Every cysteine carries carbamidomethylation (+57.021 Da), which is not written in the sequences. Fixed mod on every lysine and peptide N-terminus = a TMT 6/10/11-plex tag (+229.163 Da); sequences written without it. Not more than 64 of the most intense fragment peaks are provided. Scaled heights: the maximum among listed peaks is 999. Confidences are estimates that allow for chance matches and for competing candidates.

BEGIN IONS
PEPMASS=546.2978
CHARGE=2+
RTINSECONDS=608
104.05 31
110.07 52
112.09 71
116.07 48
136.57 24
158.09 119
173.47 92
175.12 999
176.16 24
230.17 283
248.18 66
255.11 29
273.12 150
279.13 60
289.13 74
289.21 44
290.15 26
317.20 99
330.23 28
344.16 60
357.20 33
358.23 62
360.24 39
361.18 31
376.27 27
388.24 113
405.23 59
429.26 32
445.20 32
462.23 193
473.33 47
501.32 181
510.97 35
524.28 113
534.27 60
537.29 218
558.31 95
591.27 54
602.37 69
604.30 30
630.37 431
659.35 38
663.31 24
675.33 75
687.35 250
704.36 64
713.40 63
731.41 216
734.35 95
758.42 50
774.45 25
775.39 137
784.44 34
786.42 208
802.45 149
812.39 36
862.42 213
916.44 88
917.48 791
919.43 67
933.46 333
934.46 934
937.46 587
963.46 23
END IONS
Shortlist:
1. SALETADR (confident, 99%)
Molecular formula: C42[13C]4H79N12[15N]O17
Theoretical neutral mass: 1090.5821 Da
Precursor error: -1.0 ppm
Matched intensity: 54%
Backbone bonds with an ion: 7 of 7
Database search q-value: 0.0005
Protein: Uncharacterized protein (CTHT_0056970, G0SCE9)
Position in protein: 311-318
Species: Chaetomium thermophilum
Precursor neutral mass: 1090.581 Da
What each peak is:
ion	m/z
y1	175.12
b7	917.48
b4	630.37
cleaved tag	230.17
p-H2O^2	537.29
b5	731.41
y4	462.23
b3	501.32
y2-NH3	273.12
b6	802.45
y7	775.39
y1-NH3	158.09
b2	388.24
b1	317.20
R-NH3 immonium	112.09
a4	602.37
y6	704.36
b5-H2O	713.40
y3-NH3	344.16
y5	591.27
a3	473.33
a1	289.21
a2	360.24
b6-H2O	784.44
y4-NH3	445.20
y3	361.18
y2	290.15
a6	774.45

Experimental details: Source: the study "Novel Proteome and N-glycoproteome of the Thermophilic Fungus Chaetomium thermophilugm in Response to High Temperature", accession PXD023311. Organism: Thermochaetoides thermophila. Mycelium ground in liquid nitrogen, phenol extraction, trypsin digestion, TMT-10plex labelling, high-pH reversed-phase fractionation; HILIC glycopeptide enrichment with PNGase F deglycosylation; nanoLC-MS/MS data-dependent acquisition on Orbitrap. Recorded for this sample: strain: CGMCC 3.17990; material: mycelium; medium: CCM medium; time: 3 days growth; temperature: 30, 50 and 55 °C mixed in one TMT set; fraction: 2. Digestion of the proteins employed trypsin. Spectra were recorded on Q Exactive Plus using HCD fragmentation.